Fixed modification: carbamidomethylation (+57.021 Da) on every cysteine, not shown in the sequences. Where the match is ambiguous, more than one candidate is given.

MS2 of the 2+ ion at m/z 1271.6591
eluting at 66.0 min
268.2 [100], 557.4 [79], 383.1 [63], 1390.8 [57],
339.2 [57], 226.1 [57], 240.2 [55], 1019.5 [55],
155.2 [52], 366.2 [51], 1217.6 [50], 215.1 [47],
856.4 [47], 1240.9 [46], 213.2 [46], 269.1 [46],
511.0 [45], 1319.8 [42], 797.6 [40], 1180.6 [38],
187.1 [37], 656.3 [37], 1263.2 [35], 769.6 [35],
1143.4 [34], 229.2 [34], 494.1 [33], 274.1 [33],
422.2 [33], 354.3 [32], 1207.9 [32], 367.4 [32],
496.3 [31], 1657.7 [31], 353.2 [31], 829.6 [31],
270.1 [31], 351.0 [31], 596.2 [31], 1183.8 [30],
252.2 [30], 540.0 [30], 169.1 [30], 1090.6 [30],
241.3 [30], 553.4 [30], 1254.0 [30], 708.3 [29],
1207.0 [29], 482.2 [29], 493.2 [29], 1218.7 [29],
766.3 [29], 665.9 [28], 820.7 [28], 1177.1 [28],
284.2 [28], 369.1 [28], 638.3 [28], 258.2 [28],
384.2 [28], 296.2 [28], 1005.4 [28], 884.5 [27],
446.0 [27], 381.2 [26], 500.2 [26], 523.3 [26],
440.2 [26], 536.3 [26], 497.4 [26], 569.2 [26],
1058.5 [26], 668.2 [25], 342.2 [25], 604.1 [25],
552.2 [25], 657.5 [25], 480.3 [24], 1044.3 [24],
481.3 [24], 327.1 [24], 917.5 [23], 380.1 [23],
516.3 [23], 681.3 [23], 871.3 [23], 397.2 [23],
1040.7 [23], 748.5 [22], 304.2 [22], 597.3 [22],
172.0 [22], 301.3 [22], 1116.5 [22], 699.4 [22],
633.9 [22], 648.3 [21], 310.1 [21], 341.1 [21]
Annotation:
a2 187.1
b2 215.1
y2 or a3 274.1
b3-H2O 284.2
y4-H2O 482.2
y4 or b5-H2O 500.2
y5 557.4
y6-H2O 638.3
y6 656.3
y7 769.6
y16++ 829.6
y8 856.4
y9 1019.5
y10 1090.6
y12 1319.8
y13 1390.8
y16 1657.7
Top candidate: TLSTDAAPQPGLATQAYSLVGPEVR, probability 99%
PTMs: none
Calculated monoisotopic mass: 2541.3075 Da
Error: -1.5 ppm
Bonds covered: 10 of 24
Protein match: CXADR-like membrane protein (CLMP, Q9H6B4)
Residues: 317-341
Organism: Homo sapiens
Observed mass: 2541.304 Da
Order not fixed by the main ion series: T1-L2, S3-Q9, P10-L12, T14-Q15, G21-R25

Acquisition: Source species: Homo sapiens. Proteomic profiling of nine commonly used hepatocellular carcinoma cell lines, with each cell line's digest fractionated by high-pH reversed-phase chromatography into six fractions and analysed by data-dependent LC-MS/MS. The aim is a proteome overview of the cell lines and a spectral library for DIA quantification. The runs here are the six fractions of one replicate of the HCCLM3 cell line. Conditions of this sample: run type: fraction series; strain: HCCLM3; material: cultured cells; health: hepatocellular carcinoma; medium: DMEM with 10% fetal bovine serum; extract: whole-cell lysate tryptic peptides, high-pH reversed-phase fractionated; fraction: 5. Cleaved with trypsin. Spectra from Q Exactive HF, fragmentation method HCD. Fragment m/z values are accurate only to about 0.5.